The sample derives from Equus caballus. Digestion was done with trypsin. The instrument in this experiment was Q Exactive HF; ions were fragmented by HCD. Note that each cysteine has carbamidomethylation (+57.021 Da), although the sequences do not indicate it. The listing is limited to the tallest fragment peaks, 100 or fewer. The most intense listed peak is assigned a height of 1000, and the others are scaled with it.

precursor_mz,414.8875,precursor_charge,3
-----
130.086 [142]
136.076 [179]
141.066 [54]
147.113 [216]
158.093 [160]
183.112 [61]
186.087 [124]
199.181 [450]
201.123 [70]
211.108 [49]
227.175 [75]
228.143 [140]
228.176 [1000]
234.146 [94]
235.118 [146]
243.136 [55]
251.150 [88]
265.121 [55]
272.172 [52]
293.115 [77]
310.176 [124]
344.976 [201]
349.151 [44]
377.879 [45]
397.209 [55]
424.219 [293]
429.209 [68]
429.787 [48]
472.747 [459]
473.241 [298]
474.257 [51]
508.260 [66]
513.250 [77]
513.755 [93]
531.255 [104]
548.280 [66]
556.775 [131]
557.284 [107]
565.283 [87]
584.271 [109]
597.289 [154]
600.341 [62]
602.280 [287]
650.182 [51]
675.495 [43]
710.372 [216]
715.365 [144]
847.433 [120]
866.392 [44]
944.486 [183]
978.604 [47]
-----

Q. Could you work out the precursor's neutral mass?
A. The neutral mass is 1241.641 Da, from (m/z − 1.00728) × 3.

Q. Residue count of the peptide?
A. The peptide is 11 residues long.

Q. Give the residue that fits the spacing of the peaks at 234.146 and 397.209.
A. The interval measures 163.063 and matches tyrosine (Y), residue mass 163.063.

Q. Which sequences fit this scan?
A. INAPHLEAYSK
P(correct): 99%

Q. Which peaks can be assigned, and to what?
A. 472.747: y8²⁺, 424.219: y7²⁺, 147.113: y1, 710.372: y6, 944.486: y8, 136.076: immonium Y, 597.289: y5, 130.086: y1-NH3, 556.775: y10-NH3²⁺, 847.433: y7, 234.146: y2, 565.283: y10²⁺, 508.260: y9²⁺, 548.280: internal PHLEA, 397.209: y3, 211.108: b2-NH3

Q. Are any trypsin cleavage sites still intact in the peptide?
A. No site was missed.

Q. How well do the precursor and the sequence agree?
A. The error is +0.2 ppm relative to the theoretical m/z of 414.8874.

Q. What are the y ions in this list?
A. y1, y2, y3, y5, y6, y7, y8, y9 and y10.

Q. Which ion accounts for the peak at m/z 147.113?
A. m/z: 147.113 | Ion: y1 | Description: the last residue (K), charge 1+